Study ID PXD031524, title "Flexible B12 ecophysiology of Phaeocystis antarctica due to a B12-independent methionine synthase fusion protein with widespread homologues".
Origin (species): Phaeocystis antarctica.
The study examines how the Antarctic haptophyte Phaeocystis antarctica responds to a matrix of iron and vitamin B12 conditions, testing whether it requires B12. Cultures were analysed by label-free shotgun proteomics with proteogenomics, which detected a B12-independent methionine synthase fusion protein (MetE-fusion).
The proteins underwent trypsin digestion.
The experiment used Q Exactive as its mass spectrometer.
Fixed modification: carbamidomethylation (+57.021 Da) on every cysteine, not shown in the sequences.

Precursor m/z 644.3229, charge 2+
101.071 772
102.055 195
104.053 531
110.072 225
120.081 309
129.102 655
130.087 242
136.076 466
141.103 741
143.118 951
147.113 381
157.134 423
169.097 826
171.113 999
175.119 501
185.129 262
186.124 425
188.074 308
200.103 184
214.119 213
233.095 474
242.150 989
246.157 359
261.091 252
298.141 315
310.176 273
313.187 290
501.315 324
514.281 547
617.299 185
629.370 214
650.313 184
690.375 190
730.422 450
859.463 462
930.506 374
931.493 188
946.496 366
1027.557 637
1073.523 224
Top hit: MEPAETQAAIAR
Probability correct: 99%
Modified residues: none; Error: +1.8 ppm; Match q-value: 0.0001; Protein's organism: Phaeocystis antarctica; Measured neutral mass: 1286.631 Da; Order not shown by the fragments: M1-E2, A8-I10
Peak annotations: 101.07 (imm(Q)), 102.06 (imm(E)), 104.05 (imm(M)), 175.12 (y1), 233.10 (a2), 246.16 (y2), 261.09 (b2), 298.14 (internal-EPA), 501.32 (y5), 514.28 (y10++), 629.37 (y6), 730.42 (y7), 859.46 (y8), 930.51 (y9), 1027.56 (y10)